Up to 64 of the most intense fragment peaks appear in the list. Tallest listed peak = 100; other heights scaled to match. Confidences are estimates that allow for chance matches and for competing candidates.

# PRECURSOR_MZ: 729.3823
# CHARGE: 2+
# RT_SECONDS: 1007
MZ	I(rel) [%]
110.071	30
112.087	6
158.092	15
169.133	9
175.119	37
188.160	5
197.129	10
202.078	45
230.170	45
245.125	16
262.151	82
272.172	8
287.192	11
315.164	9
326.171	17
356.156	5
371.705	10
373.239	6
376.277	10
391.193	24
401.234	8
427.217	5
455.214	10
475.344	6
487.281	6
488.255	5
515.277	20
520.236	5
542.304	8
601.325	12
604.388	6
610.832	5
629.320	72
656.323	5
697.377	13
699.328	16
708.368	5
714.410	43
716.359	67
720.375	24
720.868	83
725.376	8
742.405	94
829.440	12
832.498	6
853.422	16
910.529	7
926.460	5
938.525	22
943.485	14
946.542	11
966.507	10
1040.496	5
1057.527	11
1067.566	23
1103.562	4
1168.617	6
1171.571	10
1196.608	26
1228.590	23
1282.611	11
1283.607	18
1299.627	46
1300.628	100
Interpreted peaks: 175.119 = y1 +R, 262.151 = y2 +S, 391.193 = y3 +E, 520.236 = y4 +E, 716.359 = y6 +PV, 829.440 = y7 +L, 943.485 = y8 +N, 1057.527 = y9 +N, 1171.571 = y10 +N, 287.192 = b1 +[+229.1629]-G, 401.234 = b2 +N, 515.277 = b3 +N, 629.320 = b4 +N, 742.405 = b5 +L, 938.525 = b7 +PV, 1067.566 = b8 +E, 1196.608 = b9 +E, 158.092 = y1-NH3, 245.125 = y2-NH3, 699.328 = y6-NH3, 926.460 = y8-NH3, 1040.496 = y9-NH3, 725.376 = b5-NH3, 373.239 = a2, 487.281 = a3, 601.325 = a4, 714.410 = a5, 910.529 = a7, 1168.617 = a9, 720.375 = parent-H2O(2+), 720.868 = parent-NH3(2+), 169.133 = int. PV-CO, 197.129 = int. PV, 326.171 = int. PVE, 455.214 = int. PVEE, 112.087 = imm(R-NH3), 230.170 = tag ion
Match: [+229.1629]-GNNNLPVEESR
Probability correct: 99%
Matched intensity: 67%
Cleavages seen: 9 of 10
From protein: Alpha-2-macroglobulin domain-containing protein (EU348_10055, A0A411DMB1)
Position in protein: 60-70
Measured neutral mass: 1456.750 Da
Order not fixed by the main ion series: P6-V7

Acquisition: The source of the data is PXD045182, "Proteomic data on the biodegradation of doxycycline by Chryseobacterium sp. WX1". Source organism: Chryseobacterium sp. P567. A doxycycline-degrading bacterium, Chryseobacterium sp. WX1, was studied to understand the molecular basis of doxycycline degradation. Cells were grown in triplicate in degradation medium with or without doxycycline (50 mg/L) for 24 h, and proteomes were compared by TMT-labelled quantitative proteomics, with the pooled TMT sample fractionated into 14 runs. Experimental condition: strain: WX1; material: cells; time: 24 h; medium: doxycycline degradation medium. The peptides result from digestion with trypsin. Spectra from Orbitrap Exploris 480, fragmentation method HCD.